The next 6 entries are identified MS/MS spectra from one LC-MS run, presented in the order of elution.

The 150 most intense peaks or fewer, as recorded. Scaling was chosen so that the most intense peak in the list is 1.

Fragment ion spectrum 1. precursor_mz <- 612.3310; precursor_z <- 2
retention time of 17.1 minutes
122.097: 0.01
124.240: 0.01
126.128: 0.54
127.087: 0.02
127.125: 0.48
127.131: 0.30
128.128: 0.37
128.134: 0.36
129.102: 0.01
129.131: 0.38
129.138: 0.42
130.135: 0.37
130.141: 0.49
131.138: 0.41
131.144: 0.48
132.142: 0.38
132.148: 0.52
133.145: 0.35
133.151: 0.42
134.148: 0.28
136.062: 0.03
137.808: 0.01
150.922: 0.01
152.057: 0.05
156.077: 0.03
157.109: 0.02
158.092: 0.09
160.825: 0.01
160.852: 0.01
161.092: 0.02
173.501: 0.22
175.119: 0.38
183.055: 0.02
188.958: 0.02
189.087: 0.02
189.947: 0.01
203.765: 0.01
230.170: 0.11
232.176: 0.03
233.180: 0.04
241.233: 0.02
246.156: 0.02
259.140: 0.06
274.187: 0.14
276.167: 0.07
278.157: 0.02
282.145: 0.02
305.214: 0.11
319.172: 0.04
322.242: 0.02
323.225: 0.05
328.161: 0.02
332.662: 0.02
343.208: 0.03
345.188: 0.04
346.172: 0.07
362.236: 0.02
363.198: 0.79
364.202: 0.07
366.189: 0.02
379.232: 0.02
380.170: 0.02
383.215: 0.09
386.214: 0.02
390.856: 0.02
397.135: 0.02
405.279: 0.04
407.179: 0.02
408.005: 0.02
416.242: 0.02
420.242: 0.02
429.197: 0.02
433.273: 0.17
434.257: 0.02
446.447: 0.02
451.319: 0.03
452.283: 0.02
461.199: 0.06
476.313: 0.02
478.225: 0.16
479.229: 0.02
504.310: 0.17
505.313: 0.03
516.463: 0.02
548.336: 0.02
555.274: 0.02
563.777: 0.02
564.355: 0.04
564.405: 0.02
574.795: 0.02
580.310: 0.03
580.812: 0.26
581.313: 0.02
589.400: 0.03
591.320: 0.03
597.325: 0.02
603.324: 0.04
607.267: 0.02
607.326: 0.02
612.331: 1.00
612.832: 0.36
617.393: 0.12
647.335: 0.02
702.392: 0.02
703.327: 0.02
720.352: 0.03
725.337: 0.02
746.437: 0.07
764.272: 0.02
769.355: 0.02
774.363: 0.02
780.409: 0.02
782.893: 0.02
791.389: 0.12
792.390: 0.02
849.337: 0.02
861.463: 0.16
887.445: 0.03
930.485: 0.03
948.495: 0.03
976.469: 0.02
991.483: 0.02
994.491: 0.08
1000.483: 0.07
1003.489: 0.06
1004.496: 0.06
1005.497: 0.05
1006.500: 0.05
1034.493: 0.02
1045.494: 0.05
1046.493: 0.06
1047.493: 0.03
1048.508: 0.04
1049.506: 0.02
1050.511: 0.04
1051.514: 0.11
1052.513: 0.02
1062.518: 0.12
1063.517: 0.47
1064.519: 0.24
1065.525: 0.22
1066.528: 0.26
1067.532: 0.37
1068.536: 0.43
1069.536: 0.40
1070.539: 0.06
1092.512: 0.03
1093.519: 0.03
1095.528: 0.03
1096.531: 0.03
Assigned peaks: {"175.119": "y1 +R", "276.167": "y2 +T", "363.198": "y3 +S", "478.225": "y4 +D", "607.267": "y5 +E", "720.352": "y6 +L", "791.389": "y7 +A", "433.273": "b1 +(tmtpro)-Q", "504.310": "b2 +A", "617.393": "b3 +L", "746.437": "b4 +E", "861.463": "b5 +D", "948.495": "b6 +S", "157.109": "y1-H2O", "158.092": "y1-NH3", "259.140": "y2-NH3", "345.188": "y3-H2O", "346.172": "y3-NH3", "461.199": "y4-NH3", "703.327": "y6-NH3", "774.363": "y7-NH3", "930.485": "b6-H2O", "405.279": "a1", "476.313": "a2", "589.400": "a3", "603.324": "parent-H2O^2+", "612.331": "parent^2+", "429.197": "int ALED", "305.214": "tag ion", "126.128": "tag reporter", "127.125": "tag reporter", "127.131": "tag reporter", "128.128": "tag reporter", "128.134": "tag reporter", "129.131": "tag reporter", "129.138": "tag reporter", "130.135": "tag reporter", "130.141": "tag reporter", "131.138": "tag reporter", "131.144": "tag reporter", "132.142": "tag reporter", "132.148": "tag reporter", "133.145": "tag reporter", "133.151": "tag reporter", "134.148": "tag reporter", "364.202": "y3 isotope", "479.229": "y4 isotope", "505.313": "b2 isotope", "612.832": "parent^2+ isotope", "792.390": "y7 isotope"}
Sequences that fit:
  (tmtpro)-QALEDSTR, almost certain, 99%

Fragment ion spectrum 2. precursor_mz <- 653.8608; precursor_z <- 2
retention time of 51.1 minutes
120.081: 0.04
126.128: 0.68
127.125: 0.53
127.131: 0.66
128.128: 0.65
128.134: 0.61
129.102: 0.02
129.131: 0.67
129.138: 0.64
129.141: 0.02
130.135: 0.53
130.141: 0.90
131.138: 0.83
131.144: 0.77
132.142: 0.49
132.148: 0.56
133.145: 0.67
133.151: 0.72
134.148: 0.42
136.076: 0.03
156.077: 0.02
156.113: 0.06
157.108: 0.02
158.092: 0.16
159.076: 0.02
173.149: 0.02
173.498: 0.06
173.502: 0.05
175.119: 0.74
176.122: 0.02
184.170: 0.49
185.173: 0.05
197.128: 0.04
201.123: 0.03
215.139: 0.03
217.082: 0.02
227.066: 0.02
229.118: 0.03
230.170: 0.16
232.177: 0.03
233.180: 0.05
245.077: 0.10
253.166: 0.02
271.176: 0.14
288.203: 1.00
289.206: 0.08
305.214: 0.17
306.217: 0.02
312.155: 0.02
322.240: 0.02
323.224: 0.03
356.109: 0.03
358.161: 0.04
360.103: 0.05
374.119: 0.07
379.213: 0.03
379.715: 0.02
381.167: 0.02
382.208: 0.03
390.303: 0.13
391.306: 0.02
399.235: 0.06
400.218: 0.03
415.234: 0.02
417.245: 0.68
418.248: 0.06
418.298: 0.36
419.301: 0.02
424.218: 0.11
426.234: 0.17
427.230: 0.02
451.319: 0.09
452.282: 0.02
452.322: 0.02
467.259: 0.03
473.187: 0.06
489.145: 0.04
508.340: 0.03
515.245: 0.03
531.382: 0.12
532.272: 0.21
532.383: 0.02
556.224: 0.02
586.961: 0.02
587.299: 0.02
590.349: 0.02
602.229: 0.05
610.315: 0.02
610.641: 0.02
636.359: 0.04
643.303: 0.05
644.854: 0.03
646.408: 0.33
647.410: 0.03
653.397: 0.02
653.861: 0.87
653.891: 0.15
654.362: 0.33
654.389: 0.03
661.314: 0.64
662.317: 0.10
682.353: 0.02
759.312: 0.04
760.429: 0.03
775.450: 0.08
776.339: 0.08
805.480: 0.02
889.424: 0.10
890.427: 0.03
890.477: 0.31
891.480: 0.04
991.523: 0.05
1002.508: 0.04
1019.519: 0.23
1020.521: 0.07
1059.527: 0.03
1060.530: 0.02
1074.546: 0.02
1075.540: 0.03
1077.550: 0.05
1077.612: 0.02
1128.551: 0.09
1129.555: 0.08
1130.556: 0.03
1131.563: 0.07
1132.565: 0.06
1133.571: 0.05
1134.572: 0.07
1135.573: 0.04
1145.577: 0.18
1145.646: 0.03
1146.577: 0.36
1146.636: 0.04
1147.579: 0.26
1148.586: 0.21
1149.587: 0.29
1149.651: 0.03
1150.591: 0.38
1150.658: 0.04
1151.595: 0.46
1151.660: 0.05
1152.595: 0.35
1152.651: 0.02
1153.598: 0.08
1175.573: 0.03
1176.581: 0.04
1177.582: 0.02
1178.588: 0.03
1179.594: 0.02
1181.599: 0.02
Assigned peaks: {"175.119": "y1 +R", "288.203": "y2 +I", "417.245": "y3 +E", "532.272": "y4 +D", "661.314": "y5 +E", "776.339": "y6 +D", "889.424": "y7 +L", "418.298": "b1 +(tmtpro)-L", "531.382": "b2 +L", "646.408": "b3 +D", "775.450": "b4 +E", "890.477": "b5 +D", "1019.519": "b6 +E", "157.108": "y1-H2O", "158.092": "y1-NH3", "271.176": "y2-NH3", "399.235": "y3-H2O", "400.218": "y3-NH3", "515.245": "y4-NH3", "643.303": "y5-H2O", "759.312": "y6-NH3", "390.303": "a1", "991.523": "a6", "644.854": "parent-H2O^2+", "653.861": "parent^2+", "201.123": "int LD-CO", "217.082": "int DE-CO", "227.066": "int DE-H2O", "229.118": "int LD", "245.077": "int DE", "356.109": "int EDE-H2O", "358.161": "int LDE", "360.103": "int DED", "374.119": "int EDE", "473.187": "int LDED", "489.145": "int DEDE", "305.214": "tag ion", "126.128": "tag reporter", "127.125": "tag reporter", "127.131": "tag reporter", "128.128": "tag reporter", "128.134": "tag reporter", "129.131": "tag reporter", "129.138": "tag reporter", "129.141": "tag reporter", "130.135": "tag reporter", "130.141": "tag reporter", "131.138": "tag reporter", "131.144": "tag reporter", "132.142": "tag reporter", "132.148": "tag reporter", "133.145": "tag reporter", "133.151": "tag reporter", "134.148": "tag reporter", "176.122": "y1 isotope", "289.206": "y2 isotope", "306.217": "tag ion isotope", "391.306": "a1 isotope", "418.248": "y3 isotope", "419.301": "b1 isotope", "532.383": "b2 isotope", "647.410": "b3 isotope", "654.362": "parent^2+ isotope", "662.317": "y5 isotope", "890.427": "y7 isotope", "891.480": "b5 isotope", "1020.521": "b6 isotope"}
Sequences that fit:
  (tmtpro)-LLDEDEIR, almost certain, 99%

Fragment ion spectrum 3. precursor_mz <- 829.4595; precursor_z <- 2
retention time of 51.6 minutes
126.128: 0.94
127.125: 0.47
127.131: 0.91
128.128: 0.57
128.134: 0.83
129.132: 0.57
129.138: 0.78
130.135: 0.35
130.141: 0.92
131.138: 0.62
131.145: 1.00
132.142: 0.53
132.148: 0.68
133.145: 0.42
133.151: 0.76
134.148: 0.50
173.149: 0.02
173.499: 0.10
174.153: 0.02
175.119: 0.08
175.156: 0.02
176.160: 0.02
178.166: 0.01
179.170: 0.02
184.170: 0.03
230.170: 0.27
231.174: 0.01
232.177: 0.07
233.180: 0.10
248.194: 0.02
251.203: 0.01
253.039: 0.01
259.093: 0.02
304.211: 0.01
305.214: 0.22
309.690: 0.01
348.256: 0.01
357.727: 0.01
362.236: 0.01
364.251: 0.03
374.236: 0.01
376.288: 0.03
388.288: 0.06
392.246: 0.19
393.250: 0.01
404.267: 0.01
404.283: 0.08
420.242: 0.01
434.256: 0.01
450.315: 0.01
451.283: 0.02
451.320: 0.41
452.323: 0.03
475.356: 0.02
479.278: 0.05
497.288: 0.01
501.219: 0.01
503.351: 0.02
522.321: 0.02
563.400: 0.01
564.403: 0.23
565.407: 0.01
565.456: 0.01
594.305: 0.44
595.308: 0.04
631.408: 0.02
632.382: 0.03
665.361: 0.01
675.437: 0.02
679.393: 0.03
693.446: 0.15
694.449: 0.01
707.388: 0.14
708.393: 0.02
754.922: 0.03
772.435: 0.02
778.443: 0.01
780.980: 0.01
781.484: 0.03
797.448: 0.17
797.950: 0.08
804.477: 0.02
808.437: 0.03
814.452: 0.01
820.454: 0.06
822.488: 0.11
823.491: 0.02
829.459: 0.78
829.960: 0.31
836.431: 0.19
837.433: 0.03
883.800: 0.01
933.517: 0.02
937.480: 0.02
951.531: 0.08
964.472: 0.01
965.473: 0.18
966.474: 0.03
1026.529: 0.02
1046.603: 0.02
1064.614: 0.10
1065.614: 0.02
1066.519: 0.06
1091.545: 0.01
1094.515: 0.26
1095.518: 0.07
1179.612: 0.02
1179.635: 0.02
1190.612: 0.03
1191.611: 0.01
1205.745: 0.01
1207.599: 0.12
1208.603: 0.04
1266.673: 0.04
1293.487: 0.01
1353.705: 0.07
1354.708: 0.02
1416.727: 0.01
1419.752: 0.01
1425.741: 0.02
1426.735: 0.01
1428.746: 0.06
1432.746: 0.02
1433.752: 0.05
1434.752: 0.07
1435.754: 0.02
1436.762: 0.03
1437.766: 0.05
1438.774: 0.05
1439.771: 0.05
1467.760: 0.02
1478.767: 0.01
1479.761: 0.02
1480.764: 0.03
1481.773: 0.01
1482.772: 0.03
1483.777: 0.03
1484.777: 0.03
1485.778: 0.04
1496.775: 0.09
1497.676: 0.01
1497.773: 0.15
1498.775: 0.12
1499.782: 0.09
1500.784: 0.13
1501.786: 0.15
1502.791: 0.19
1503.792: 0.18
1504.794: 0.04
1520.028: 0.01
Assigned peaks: {"451.320": "y1 +K(tmtpro)", "564.403": "y2 +L", "693.446": "y3 +E", "822.488": "y4 +E", "951.531": "y5 +E", "1064.614": "y6 +L", "1179.635": "y7 +D", "1266.673": "y8 +S", "392.246": "b1 +(tmtpro)-S", "479.278": "b2 +S", "594.305": "b3 +D", "707.388": "b4 +L", "836.431": "b5 +E", "965.473": "b6 +E", "1094.515": "b7 +E", "1207.599": "b8 +L", "675.437": "y3-H2O", "804.477": "y4-H2O", "933.517": "y5-H2O", "1046.603": "y6-H2O", "364.251": "a1", "451.283": "a2", "679.393": "a4", "808.437": "a5", "937.480": "a6", "1066.519": "a7", "1179.612": "a8", "820.454": "parent-H2O^2+", "829.459": "parent^2+", "259.093": "int EE", "501.219": "int LEEE", "305.214": "tag ion", "126.128": "tag reporter", "127.125": "tag reporter", "127.131": "tag reporter", "128.128": "tag reporter", "128.134": "tag reporter", "129.132": "tag reporter", "129.138": "tag reporter", "130.135": "tag reporter", "130.141": "tag reporter", "131.138": "tag reporter", "131.145": "tag reporter", "132.142": "tag reporter", "132.148": "tag reporter", "133.145": "tag reporter", "133.151": "tag reporter", "134.148": "tag reporter", "393.250": "b1 isotope", "452.323": "y1 isotope", "565.407": "y2 isotope", "595.308": "b3 isotope", "694.449": "y3 isotope", "708.393": "b4 isotope", "823.491": "y4 isotope", "829.960": "parent^2+ isotope", "837.433": "b5 isotope", "966.474": "b6 isotope", "1065.614": "y6 isotope", "1095.518": "b7 isotope", "1208.603": "b8 isotope"}
Sequences that fit:
  (tmtpro)-SSDLEEELK(tmtpro), almost certain, 99%

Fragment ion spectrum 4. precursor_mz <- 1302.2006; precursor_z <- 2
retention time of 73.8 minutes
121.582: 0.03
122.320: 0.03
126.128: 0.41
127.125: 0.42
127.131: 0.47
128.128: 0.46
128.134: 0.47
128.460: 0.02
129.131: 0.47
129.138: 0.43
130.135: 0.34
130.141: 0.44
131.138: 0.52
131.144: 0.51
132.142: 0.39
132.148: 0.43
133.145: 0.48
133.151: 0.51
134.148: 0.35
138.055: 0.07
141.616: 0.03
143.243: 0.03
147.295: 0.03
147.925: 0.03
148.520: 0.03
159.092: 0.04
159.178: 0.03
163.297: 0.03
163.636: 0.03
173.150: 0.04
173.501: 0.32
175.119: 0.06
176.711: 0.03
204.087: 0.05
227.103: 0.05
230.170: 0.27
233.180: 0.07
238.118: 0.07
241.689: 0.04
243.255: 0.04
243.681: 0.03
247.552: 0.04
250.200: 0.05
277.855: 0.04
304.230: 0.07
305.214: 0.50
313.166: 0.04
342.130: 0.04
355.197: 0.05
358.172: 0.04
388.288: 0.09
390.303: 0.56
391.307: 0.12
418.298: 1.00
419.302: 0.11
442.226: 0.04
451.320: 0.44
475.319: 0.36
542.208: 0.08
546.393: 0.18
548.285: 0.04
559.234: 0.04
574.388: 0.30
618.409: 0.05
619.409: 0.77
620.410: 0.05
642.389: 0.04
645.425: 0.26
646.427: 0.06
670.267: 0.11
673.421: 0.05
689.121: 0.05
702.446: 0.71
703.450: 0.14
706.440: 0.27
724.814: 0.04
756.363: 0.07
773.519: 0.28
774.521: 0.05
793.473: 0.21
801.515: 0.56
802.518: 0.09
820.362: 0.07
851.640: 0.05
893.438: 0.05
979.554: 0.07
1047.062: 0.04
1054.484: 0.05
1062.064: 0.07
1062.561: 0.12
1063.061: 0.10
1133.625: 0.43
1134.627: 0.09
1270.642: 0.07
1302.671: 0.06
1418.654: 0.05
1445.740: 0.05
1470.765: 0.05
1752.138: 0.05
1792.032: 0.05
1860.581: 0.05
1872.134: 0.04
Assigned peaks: {"451.320": "y1 +K(tmtpro)", "619.409": "y3 +PA", "706.440": "y4 +S", "793.473": "y5 +S", "979.554": "y6 +W", "1133.625": "y8 +PG", "418.298": "b1 +(tmtpro)-L", "475.319": "b2 +G", "574.388": "b3 +V", "645.425": "b4 +A", "702.446": "b5 +G", "801.515": "b6 +V", "1470.765": "b12", "893.438": "y14-NH3^2+", "390.303": "a1", "546.393": "a3", "773.519": "a6", "227.103": "int PE", "342.130": "int PED", "542.208": "int PEDAE", "670.267": "int PEDAEQ", "159.092": "Imm-W", "305.214": "tag ion", "126.128": "tag reporter", "127.125": "tag reporter", "127.131": "tag reporter", "128.128": "tag reporter", "128.134": "tag reporter", "129.131": "tag reporter", "129.138": "tag reporter", "130.135": "tag reporter", "130.141": "tag reporter", "131.138": "tag reporter", "131.144": "tag reporter", "132.142": "tag reporter", "132.148": "tag reporter", "133.145": "tag reporter", "133.151": "tag reporter", "134.148": "tag reporter", "391.307": "a1 isotope", "419.302": "b1 isotope", "620.410": "y3 isotope", "646.427": "b4 isotope", "703.450": "b5 isotope", "774.521": "a6 isotope", "802.518": "b6 isotope", "1134.627": "y8 isotope"}
Sequences that fit:
  (tmtpro)-LGVAGVPEDAEQPGWSSPAK(tmtpro), almost certain, 99%

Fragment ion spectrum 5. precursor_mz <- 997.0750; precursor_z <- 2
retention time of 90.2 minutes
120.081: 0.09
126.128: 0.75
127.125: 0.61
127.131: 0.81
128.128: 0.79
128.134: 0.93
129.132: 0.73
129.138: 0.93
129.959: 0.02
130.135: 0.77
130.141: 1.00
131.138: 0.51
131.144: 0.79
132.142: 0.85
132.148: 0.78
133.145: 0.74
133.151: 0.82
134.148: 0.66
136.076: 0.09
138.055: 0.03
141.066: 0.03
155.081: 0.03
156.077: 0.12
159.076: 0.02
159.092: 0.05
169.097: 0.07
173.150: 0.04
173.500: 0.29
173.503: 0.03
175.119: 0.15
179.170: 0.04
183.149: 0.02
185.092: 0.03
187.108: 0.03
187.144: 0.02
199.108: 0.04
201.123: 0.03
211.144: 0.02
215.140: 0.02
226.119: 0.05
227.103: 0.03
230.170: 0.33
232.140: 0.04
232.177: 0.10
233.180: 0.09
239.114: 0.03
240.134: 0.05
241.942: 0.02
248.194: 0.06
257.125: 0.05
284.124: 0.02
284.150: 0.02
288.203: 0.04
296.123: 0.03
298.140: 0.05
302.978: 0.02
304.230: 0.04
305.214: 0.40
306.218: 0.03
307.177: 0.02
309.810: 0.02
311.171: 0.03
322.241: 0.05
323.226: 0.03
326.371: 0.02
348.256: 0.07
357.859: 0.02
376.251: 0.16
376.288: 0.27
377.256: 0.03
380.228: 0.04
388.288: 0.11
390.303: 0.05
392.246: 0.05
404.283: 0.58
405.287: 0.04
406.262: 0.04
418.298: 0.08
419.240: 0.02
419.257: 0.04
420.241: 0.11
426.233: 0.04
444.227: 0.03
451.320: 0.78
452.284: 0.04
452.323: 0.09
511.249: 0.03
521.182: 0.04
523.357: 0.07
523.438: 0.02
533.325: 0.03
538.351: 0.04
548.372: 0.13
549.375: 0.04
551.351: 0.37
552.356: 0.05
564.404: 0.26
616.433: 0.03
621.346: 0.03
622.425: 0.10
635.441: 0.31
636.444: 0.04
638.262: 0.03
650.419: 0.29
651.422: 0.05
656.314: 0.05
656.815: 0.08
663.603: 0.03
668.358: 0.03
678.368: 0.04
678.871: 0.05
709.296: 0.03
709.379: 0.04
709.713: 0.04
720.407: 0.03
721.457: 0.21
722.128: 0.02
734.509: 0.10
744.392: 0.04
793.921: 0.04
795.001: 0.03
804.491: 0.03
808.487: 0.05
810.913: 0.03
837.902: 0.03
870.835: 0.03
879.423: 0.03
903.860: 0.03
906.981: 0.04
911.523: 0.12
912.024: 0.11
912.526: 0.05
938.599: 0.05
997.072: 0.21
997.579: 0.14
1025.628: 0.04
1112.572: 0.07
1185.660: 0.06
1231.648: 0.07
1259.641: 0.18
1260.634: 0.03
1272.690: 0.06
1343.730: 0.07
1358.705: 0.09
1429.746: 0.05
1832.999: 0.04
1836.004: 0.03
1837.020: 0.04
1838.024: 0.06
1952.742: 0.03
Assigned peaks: {"451.320": "y1 +K(tmtpro)", "564.404": "y2 +I", "635.441": "y3 +A", "734.509": "y4 +V", "938.599": "y6 +GF", "1025.628": "y7 +S", "1185.660": "y8 +C(cam)", "1272.690": "y9 +S", "1343.730": "y10 +A", "404.283": "b1 +(tmtpro)-V", "551.351": "b2 +F", "650.419": "b3 +V", "721.457": "b4 +A", "808.487": "b5 +S", "1112.572": "b8 +C(cam)SG", "1259.641": "b9 +F", "1358.705": "b10 +V", "1429.746": "b11 +A", "376.288": "a1", "523.357": "a2", "622.425": "a3", "1231.648": "a9", "997.072": "parent^2+", "141.066": "int AS-H2O", "159.076": "int AS", "120.081": "Imm-F", "305.214": "tag ion", "126.128": "tag reporter", "127.125": "tag reporter", "127.131": "tag reporter", "128.128": "tag reporter", "128.134": "tag reporter", "129.132": "tag reporter", "129.138": "tag reporter", "130.135": "tag reporter", "130.141": "tag reporter", "131.138": "tag reporter", "131.144": "tag reporter", "132.142": "tag reporter", "132.148": "tag reporter", "133.145": "tag reporter", "133.151": "tag reporter", "134.148": "tag reporter", "306.218": "tag ion isotope", "405.287": "b1 isotope", "452.323": "y1 isotope", "552.356": "b2 isotope", "636.444": "y3 isotope", "651.422": "b3 isotope", "997.579": "parent^2+ isotope", "1260.634": "b9 isotope"}
Sequences that fit:
  (tmtpro)-VFVASC(cam)SGFVAIK(tmtpro), almost certain, 99%

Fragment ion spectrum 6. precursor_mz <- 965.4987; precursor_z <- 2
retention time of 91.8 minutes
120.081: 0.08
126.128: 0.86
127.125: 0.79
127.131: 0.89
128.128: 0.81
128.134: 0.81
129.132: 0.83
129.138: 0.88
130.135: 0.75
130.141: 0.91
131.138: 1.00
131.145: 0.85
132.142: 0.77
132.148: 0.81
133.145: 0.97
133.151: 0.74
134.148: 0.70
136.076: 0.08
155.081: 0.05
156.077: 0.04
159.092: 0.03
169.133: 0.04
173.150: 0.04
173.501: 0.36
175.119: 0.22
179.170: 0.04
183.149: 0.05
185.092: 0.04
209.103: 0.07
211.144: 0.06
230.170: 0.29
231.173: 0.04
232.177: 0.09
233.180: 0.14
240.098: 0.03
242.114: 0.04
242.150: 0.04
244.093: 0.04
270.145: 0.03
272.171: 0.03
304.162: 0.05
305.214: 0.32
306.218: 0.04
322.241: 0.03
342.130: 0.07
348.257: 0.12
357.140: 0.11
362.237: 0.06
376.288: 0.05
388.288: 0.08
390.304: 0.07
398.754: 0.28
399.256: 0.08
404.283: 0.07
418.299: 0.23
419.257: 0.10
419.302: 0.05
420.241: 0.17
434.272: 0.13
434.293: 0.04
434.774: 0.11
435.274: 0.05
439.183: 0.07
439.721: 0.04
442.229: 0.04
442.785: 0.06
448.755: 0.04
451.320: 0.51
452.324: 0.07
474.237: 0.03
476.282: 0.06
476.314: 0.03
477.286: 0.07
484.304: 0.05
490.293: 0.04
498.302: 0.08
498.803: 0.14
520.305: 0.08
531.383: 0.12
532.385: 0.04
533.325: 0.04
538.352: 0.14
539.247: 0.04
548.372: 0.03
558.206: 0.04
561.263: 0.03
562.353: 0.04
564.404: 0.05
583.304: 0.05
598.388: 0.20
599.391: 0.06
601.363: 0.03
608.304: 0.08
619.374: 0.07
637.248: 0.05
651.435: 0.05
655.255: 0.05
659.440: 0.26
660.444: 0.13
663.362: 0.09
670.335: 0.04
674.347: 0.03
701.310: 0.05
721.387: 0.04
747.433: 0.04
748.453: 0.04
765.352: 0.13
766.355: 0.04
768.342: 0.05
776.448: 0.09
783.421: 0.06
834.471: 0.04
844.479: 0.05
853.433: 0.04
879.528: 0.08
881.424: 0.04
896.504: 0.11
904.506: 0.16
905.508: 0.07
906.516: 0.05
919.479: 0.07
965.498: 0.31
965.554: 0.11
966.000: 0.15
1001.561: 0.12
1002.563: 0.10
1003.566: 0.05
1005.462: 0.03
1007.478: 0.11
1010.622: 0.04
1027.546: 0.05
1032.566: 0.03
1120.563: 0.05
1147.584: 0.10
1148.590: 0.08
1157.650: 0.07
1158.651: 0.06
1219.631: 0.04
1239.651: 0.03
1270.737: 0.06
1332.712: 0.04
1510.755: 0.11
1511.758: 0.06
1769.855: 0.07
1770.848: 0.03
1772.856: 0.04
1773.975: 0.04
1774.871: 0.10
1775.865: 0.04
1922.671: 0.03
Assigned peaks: {"175.119": "y1 +R", "304.162": "y2 +E", "561.263": "y4 +QE", "674.347": "y5 +L", "1147.584": "y9", "1510.755": "y12 +YSL", "420.241": "b1 +(tmtpro)-D", "583.304": "b2 +Y", "670.335": "b3 +S", "783.421": "b4 +L", "896.504": "b5 +I", "1027.546": "b6 +M", "965.498": "parent^2+", "136.076": "Imm-Y", "305.214": "tag ion", "126.128": "tag reporter", "127.125": "tag reporter", "127.131": "tag reporter", "128.128": "tag reporter", "128.134": "tag reporter", "129.132": "tag reporter", "129.138": "tag reporter", "130.135": "tag reporter", "130.141": "tag reporter", "131.138": "tag reporter", "131.145": "tag reporter", "132.142": "tag reporter", "132.148": "tag reporter", "133.145": "tag reporter", "133.151": "tag reporter", "134.148": "tag reporter", "306.218": "tag ion isotope", "966.000": "parent^2+ isotope", "1148.590": "y9 isotope", "1511.758": "y12 isotope"}
Sequences that fit:
  (tmtpro)-DYSLIMQTLQEER, highly likely, 90%

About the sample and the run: Derived from Rattus norvegicus. The sample: material: whole brain. Protein cleavage by trypsin. Precursors were fragmented using HCD; instrument: Orbitrap Fusion.